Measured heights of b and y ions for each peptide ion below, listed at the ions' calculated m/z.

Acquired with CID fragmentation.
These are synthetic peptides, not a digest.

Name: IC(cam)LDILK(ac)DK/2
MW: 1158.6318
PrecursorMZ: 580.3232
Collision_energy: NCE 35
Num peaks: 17
262.1397 40 y2
274.1220 320 b2
387.2061 90 b3
432.2453 130 y3
443.7658 30 y7^2
449.7570 40 b7^2
502.2330 120 b4
523.7812 250 y8^2
545.3293 260 y4
615.3171 100 b5
658.4134 100 y5
728.4011 70 b6
773.4404 340 y6
886.5244 999 y7
898.5067 50 b7
1013.5336 60 b8
1046.5551 80 y8

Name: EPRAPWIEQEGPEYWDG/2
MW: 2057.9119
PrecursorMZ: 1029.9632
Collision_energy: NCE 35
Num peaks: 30
377.1456 237 y3
383.2037 17 b3
454.2408 68 b4
540.2089 254 y4
669.2515 85 y5
695.8411 34 b12^2
737.3729 220 b6
760.3624 68 b13^2
766.3043 677 y6
823.3257 999 y7
841.8941 390 b14^2
850.4570 423 b7
916.9156 305 y15^2
934.9338 508 b15^2
952.3683 491 y8
965.4420 237 y16^2
979.4996 254 b8
992.4472 491 b16^2
1080.4269 440 y9
1107.5582 203 b9
1209.4695 762 y10
1236.6007 356 b10
1293.6222 288 b11
1322.5536 406 y11
1390.6750 34 b12
1508.6328 34 y12
1519.7175 102 b13
1605.6857 237 y13
1676.7228 51 y14
1682.7809 85 b14

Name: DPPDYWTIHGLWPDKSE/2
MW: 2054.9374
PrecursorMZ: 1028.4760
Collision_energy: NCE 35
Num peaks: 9
575.2672 40 y5
761.3464 20 y6
922.4361 30 y15^2
931.4520 20 y8
970.9625 999 y16^2
1068.5109 20 y9
1181.5950 10 y10
1295.6055 10 b11
1481.6848 30 b12

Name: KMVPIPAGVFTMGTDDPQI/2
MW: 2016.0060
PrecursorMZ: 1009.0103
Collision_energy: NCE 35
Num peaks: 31
357.2133 330 y3
359.2112 90 b3
456.2639 20 b4
472.2402 70 y4
569.3480 689 b5
571.3256 10 b11^2
666.4008 10 b6
688.3148 30 y6
737.4379 140 b7
745.3363 280 y7
794.4593 80 b8
830.9073 40 b16^2
876.3768 270 y8
893.5277 669 b9
943.4630 250 b18^2
977.4244 430 y9
1040.5962 280 b10
1124.4928 450 y10
1141.6438 370 b11
1223.5613 30 y11
1272.6843 519 b12
1280.5828 120 y12
1329.7058 60 b13
1351.6199 30 y13
1430.7534 160 b14
1448.6726 999 y14
1545.7804 150 b15
1561.7567 10 y15
1658.8094 260 y16
1660.8074 709 b16
1757.8778 40 y17

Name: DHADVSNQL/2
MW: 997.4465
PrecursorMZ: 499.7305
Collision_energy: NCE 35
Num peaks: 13
253.0931 10 b2
260.1605 60 y2
313.1324 50 b6^2
370.1539 80 b7^2
374.2034 40 y3
434.1832 999 b8^2
439.1572 30 b4
461.2354 90 y4
538.2256 230 b5
560.3038 10 y5
625.2576 110 b6
739.3005 220 b7
867.3591 220 b8

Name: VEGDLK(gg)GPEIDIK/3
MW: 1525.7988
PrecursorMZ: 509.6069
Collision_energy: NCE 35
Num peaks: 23
229.1183 130 b2
260.1969 220 y2
286.1397 10 b3
357.7053 70 y6^2
375.2238 20 y3
378.6980 40 b6^2
386.2160 80 y7^2
401.1667 30 b4
455.7351 40 b8^2
488.3079 30 y4
514.2507 20 b5
520.2563 10 b9^2
563.8270 100 y9^2
576.7984 20 b10^2
617.3505 20 y5
621.3405 20 y10^2
634.3119 350 b11^2
649.8512 999 y11^2
714.4033 260 y6
756.3887 80 b6
771.4247 180 y7
813.4101 30 b7
1039.5055 40 b9

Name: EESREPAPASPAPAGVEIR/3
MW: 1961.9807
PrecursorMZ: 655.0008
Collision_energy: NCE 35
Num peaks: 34
288.2030 60 y2
371.2163 589 y7^2
406.7349 20 y8^2
417.2456 50 y3
448.7090 20 b8^2
455.2613 909 y9^2
484.2276 50 b9^2
498.7773 250 y10^2
516.3140 20 y4
527.7437 679 b10^2
573.3355 220 y5
576.2700 80 b11^2
582.8222 350 y12^2
611.7886 789 b12^2
631.2682 20 b5
644.3726 100 y6
666.8671 10 y14^2
695.8335 40 b14^2
728.3210 10 b6
741.4254 999 y7
773.8784 30 b16^2
799.3581 390 b7
812.4625 130 y8
838.3997 50 b17^2
852.9550 50 y17^2
894.9418 20 b18^2
896.4108 10 b8
909.5153 749 y9
967.4479 140 b9
996.5472 130 y10
1054.4800 330 b10
1067.5844 30 y11
1164.6372 20 y12
1222.5698 80 b12

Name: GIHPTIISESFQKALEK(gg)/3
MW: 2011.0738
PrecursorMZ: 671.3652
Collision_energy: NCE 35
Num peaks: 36
261.1557 200 y1
308.1717 100 b3
390.1983 100 y2
410.2398 10 b8^2
415.7402 10 y6^2
474.7611 10 b9^2
489.2744 30 y7^2
503.2824 60 y3
506.2722 10 b5
518.2771 30 b10^2
532.7904 60 y8^2
574.3195 100 y4
591.8113 20 b11^2
597.3117 30 y9^2
619.3562 50 b6
640.8277 50 y10^2
655.8406 40 b12^2
697.3698 10 y11^2
702.4145 110 y5
719.8881 50 b13^2
732.4403 110 b7
753.9117 20 y12^2
755.4066 140 b14^2
804.4356 50 y13^2
811.9487 529 b15^2
819.4723 50 b8
830.4730 90 y6
852.9620 280 y14^2
876.4700 999 b16^2
921.4915 70 y15^2
948.5149 90 b9
977.5414 50 y7
1035.5470 60 b10
1064.5735 40 y8
1182.6154 30 b11
1310.6740 70 b12

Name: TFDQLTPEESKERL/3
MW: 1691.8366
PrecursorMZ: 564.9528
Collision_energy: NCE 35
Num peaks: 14
249.1234 60 b2
364.1503 20 b3
492.2089 20 b4
494.2589 80 y8^2
544.7828 150 y9^2
545.3406 90 y4
601.3248 90 y10^2
605.2930 30 b5
665.3541 130 y11^2
706.3406 20 b6
722.8676 999 y12^2
781.3783 20 b13^2
796.4017 30 y13^2
987.5106 20 y8

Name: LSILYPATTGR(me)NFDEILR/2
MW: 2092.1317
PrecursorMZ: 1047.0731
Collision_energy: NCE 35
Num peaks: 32
314.2074 20 b3
401.2871 120 y3
427.2915 30 b4
530.3297 929 y4
567.3067 10 y9^2
590.3548 20 b5
617.8306 10 y10^2
645.3566 40 y5
668.3544 10 y11^2
724.8984 30 b13^2
752.3994 120 y13^2
792.4250 50 y6
833.9310 90 y14^2
846.9332 10 b15^2
890.4730 60 y15^2
903.4753 10 b16^2
906.4680 130 y7
947.0151 50 y16^2
990.5311 30 y17^2
1017.5615 10 b10
1187.6783 50 b11
1234.6538 10 y10
1301.7212 20 b12
1335.7015 10 y11
1448.7897 110 b13
1503.7914 60 y13
1563.8165 999 b14
1666.8547 10 y14
1692.8591 130 b15
1805.9432 30 b16
1893.0228 10 y16
1919.0273 120 b17